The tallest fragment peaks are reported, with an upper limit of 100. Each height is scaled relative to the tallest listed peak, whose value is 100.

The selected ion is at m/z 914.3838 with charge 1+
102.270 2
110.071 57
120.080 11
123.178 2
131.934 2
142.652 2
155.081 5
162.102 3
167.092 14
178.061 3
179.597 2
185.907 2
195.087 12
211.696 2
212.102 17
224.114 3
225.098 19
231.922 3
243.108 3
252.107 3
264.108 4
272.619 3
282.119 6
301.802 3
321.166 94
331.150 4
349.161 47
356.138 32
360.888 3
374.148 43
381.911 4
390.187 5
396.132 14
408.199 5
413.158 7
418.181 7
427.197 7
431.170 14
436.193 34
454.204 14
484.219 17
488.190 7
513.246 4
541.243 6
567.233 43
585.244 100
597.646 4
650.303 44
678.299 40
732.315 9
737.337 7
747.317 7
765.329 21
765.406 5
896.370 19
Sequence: (pyro)-QAFPGGHSM
Confidence: 0.99
Modifications: cyclisation to pyroglutamate on the N-terminus
Calculated monoisotopic mass: 913.3752 Da
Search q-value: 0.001
Source protein: DNA ligase 3 (LIG3, P49916)
Peak labels:
mz,ion
110.071,imm(H)
120.080,imm(F)
155.081,a2
167.092,int(GH-CO)
195.087,int(GH)
212.102,int(PGG)
225.098,int(HS)
252.107,int(GGH)
264.108,int(GHS-H2O)
282.119,int(GHS)
349.161,int(PGGH)
356.138,y3-H2O
374.148,y3
413.158,y4-H2O
427.197,b4
431.170,y4
436.193,int(PGGHS)
484.219,b5
488.190,y5
513.246,a6
541.243,b6
567.233,y6-H2O
585.244,y6
650.303,a7
678.299,b7
732.315,y7
737.337,a8
747.317,b8-H2O
765.329,b8
896.370,parent-H2O

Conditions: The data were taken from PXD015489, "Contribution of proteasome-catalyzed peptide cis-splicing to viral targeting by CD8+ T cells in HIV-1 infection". Sample species: Homo sapiens. Undigested sample; no protease applied. Tandem mass spectra were obtained on Orbitrap Fusion Lumos.